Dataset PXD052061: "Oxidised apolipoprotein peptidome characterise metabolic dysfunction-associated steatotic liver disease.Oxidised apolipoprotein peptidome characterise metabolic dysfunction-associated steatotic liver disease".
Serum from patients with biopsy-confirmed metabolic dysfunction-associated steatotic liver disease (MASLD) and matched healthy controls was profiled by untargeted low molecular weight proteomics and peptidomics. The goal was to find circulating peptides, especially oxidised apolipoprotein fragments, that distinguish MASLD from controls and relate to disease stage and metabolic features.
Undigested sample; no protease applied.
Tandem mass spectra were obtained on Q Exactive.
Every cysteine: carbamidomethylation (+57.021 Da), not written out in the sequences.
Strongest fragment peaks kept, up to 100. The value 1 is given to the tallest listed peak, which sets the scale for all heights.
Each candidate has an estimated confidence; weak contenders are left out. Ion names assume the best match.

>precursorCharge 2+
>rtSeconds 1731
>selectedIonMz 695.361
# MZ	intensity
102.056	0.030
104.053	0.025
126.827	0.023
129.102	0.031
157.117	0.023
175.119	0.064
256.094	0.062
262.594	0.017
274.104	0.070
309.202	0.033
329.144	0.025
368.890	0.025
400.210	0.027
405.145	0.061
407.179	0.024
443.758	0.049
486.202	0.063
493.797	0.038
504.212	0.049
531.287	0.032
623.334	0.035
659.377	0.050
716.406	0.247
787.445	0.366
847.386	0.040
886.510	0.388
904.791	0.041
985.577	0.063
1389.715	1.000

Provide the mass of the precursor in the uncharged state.
The m/z less the proton mass (1.00728), all multiplied by 2, is 1388.707 Da.

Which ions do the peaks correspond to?
175.119  y1 +R
531.287  y4 +LQD
659.377  y5 +K
716.406  y6 +G
787.445  y7 +A
886.510  y8 +V
443.758  y8^2
985.577  y9 +V
623.334  y11^2 +EM
274.104  b3 +GSE
405.145  b4 +M
504.212  b5 +V
256.094  b3-H2O
486.202  b5-H2O
1389.715  parent
102.056  Imm-E
104.053  Imm-M

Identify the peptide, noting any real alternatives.
  GSEMVVAGKLQDR (99%)

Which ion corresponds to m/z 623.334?
That peak, m/z 623.334, is y11^2: the last 11 residues (EMVVAGKLQDR), charge 2+.

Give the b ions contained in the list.
b3, b4 and b5.

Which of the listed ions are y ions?
y1, y4, y5, y6, y7, y8, y9 and y11.